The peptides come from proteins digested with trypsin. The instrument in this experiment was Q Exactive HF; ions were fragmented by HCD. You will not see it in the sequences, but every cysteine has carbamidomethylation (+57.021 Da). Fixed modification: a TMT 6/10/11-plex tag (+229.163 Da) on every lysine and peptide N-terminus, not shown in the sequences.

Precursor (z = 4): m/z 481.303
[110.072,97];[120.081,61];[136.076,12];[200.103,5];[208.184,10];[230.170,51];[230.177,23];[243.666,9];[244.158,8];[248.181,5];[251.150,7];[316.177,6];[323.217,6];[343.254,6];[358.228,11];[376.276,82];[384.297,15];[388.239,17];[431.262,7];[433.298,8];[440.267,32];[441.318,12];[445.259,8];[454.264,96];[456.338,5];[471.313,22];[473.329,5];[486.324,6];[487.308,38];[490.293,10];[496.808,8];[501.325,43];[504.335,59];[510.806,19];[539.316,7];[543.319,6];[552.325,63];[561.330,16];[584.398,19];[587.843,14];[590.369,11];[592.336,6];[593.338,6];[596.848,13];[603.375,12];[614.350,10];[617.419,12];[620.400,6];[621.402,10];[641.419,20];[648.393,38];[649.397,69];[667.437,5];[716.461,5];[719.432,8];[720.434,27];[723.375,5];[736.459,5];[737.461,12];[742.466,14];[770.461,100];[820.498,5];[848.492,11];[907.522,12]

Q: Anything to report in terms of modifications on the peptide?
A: No reportable modification.

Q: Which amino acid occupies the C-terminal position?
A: Lysine (K).

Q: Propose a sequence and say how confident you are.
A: QLLGEHLTAILQK
ID confidence: 99%

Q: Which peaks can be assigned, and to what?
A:
  110.072 imm(H)
  230.170 whole tag
  244.158 y2-NH3++
  251.150 internal HL
  358.228 b1+
  376.276 y1+
  445.259 b6-H2O++
  454.264 b6++
  471.313 b2+
  486.324 y2-H2O+
  487.308 y2-NH3+
  504.335 y2+
  510.806 b7++
  552.325 b8-H2O++
  561.330 b8++
  584.398 b3+
  587.843 b9-H2O++
  596.848 b9++
  617.419 y3+
  641.419 b4+
  742.466 a5+
  770.461 b5+
  907.522 b6+

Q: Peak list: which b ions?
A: b1, b2, b3, b4, b5, b6, b7, b8 and b9.